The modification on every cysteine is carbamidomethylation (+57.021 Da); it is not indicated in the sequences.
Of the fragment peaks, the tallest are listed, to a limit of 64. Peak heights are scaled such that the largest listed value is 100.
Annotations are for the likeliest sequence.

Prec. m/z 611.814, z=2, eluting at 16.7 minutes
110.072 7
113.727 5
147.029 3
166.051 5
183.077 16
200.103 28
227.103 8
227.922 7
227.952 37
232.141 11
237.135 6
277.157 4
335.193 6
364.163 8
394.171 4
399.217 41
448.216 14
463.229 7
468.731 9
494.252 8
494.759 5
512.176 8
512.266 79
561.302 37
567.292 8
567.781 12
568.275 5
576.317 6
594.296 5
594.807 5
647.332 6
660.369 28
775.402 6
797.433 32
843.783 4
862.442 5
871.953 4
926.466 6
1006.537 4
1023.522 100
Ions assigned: y2 +GR at 232.14, y4 +SE at 448.22, y5 +I at 561.30, y6 +V at 660.37, y7 +H at 797.43, y7 2+ at 399.22, y8 +E at 926.47, y9 +P at 1023.52, y9 2+ at 512.27, b2 +AQ at 200.10, b8 at 862.44, y10-H2O 2+ at 567.29, y10-NH3 2+ at 567.78, b2-NH3 at 183.08, internal-PE at 227.10, internal-HV at 237.14, internal-PEH at 364.16, internal-PEHV at 463.23, internal-PEHVI at 576.32, immonium H at 110.07
Candidate peptides:
* AQPEHVISEGR, probability 99%
Modifications: none; Chemical formula: C51H83N17O18; Share of listed intensity explained: 77%; Backbone bonds with an ion: 8 of 10; Residues whose order the peaks leave open: A1-Q2, G10-R11

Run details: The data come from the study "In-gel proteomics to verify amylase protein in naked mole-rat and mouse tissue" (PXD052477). Species listed for the study: Mus musculus and Heterocephalus glaber. The sample: extract: in-gel tryptic digest. The protease used was trypsin. Fragment spectra were generated by HCD and measured on Orbitrap Exploris 480.